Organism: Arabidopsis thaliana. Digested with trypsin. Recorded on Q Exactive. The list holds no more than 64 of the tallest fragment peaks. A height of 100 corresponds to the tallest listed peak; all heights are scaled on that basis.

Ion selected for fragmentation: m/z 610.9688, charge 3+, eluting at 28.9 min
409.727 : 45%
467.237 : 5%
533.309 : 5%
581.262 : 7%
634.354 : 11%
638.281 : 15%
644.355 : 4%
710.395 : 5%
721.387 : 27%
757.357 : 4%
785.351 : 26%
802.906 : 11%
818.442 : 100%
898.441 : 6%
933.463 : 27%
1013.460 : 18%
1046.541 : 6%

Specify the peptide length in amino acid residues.
It contains 17 residues.

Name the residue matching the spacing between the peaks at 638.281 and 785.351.
The spacing comes out at 147.070. That corresponds to phenylalanine (F), residue mass 147.068.

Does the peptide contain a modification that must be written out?
No modification to report.

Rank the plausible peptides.
- PEGPAEGFIDPSTEKTR - very strong, 99%

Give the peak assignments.
533.309: y4+, 634.354: y5+, 721.387: y6+, 818.442: y7+, 409.727: y7++, 933.463: y8+, 467.237: y8++, 1046.541: y9+, 802.906: y15++, 581.262: b6+, 638.281: b7+, 785.351: b8+, 898.441: b9+, 1013.460: b10+, 757.357: a8+